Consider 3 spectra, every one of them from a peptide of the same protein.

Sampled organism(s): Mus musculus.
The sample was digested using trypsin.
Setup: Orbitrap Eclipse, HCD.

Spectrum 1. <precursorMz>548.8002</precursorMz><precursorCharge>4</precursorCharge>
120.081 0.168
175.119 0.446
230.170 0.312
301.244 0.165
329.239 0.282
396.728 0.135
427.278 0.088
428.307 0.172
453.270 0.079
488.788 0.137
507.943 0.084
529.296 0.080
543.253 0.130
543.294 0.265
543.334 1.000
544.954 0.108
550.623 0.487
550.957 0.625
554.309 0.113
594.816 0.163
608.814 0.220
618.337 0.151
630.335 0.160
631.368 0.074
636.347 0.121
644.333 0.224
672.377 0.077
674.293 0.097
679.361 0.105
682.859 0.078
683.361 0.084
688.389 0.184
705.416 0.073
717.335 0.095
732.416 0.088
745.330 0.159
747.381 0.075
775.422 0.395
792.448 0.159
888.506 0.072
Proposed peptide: (tmt)-VVDEREQMAISGGFIRR - almost certain
Peak labels:
ion	m/z
b3	543.33
y14 3+ M+1	550.96
y14 3+	550.62
y1	175.12
y7-NH3	775.42
tag ion	230.17
b1	329.24
b7 2+	543.29
b9 2+	644.33
b8 2+	608.81
y6-NH3	688.39
b2	428.31
Imm-F	120.08
a1	301.24
y7	792.45
y11 2+	618.34
y9 2+	488.79
y7 2+	396.73
internal EREQ	543.25
y10 2+	554.31
y3-NH3	427.28
y12 2+ M+1	683.36
y8 2+	453.27
y12 2+	682.86
b4	672.38
y5-NH3	631.37
y6	705.42
y8-NH3	888.51

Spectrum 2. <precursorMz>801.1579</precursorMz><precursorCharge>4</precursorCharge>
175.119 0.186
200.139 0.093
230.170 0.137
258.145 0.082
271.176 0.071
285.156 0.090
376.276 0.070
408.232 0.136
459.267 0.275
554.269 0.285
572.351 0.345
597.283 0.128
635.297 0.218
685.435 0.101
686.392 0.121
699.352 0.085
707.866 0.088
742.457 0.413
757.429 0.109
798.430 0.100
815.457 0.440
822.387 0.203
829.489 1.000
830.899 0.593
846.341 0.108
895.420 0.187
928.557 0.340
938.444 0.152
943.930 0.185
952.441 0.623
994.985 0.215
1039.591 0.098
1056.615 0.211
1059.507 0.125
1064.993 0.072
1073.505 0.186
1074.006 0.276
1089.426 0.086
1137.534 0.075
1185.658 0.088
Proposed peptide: (tmt)-RVTNDARENEMDENLEQVSGIIGNLR - almost certain
Peak labels:
ion	m/z
y8	829.49
b14 2+	952.44
b12 2+	830.90
b5	815.46
y7	742.46
y5	572.35
y9	928.56
b12 3+	554.27
b16 2+ M+1	1074.01
y4	459.27
b14 3+	635.30
y10	1056.62
b12-NH3 2+	822.39
b13 2+	895.42
y1	175.12
b16 2+	1073.51
b14-NH3 2+	943.93
tag ion	230.17
b5 2+	408.23
b13 3+	597.28
y6	685.44
b5-NH3	798.43
y10-NH3	1039.59
internal IGN	285.16
y11	1185.66
b10 2+	707.87
b10-NH3 2+	699.35
internal SGI	258.15
b17 2+	1137.53
b16-NH3 2+	1064.99
y2-NH3	271.18

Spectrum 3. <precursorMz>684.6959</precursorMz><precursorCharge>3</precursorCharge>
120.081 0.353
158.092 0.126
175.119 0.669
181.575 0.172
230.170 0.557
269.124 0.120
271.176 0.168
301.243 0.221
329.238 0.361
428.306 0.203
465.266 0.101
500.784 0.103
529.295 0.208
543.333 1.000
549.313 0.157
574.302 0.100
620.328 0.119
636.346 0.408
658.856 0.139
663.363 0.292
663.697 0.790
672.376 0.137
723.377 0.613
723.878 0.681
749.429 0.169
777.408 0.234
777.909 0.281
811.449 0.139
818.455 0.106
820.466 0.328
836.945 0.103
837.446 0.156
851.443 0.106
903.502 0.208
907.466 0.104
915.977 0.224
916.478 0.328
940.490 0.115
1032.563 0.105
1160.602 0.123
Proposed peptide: (tmt)-VVDEREQM(ox)AISGGFIR - almost certain
Peak labels:
ion	m/z
b3	543.33
y1	175.12
tag ion	230.17
y6	636.35
b1	329.24
Imm-F	120.08
y8	820.47
prec-CH4SO 3+	663.36
a1	301.24
y9-CH4SO	903.50
b2	428.31
y7	749.43
y2-NH3	271.18
y5	549.31
b5-NH3	811.45
b4	672.38
y1-NH3	158.09
y11-CH4SO	1160.60
b6-NH3	940.49

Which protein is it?
Synaptosomal-associated protein 25 (Snap25, P60879).

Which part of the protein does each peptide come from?
VVDEREQMAISGGFIR (120-135), VVDEREQMAISGGFIRR (120-136), RVTNDARENEMDENLEQVSGIIGNLR (136-161).

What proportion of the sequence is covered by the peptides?
20%, that is 42 of 206 residues.